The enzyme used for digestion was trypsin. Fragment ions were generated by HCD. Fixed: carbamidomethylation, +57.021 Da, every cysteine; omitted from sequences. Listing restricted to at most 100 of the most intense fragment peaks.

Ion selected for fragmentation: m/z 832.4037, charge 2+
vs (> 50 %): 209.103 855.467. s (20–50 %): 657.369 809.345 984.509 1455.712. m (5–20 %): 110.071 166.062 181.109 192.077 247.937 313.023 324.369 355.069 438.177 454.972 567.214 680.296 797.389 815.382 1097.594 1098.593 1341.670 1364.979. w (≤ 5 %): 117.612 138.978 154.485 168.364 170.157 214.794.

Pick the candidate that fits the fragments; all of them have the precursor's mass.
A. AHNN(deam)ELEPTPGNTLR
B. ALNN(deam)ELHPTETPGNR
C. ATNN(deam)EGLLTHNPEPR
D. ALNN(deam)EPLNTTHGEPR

(A)
How many b and y ions match? 11 for A, 0 for B, 0 for C and 1 for D.

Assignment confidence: 0.95
Fragment ions: 110.071 (H immonium); 181.109 (a_2); 209.103 (b_2); 438.177 (b_4); 567.214 (b_5); 657.369 (y_6); 680.296 (b_6); 809.345 (b_7); 855.467 (y_8); 984.509 (y_9); 1097.594 (y_10); 1098.593 (y_10 M+1); 1341.670 (y_12); 1455.712 (y_13)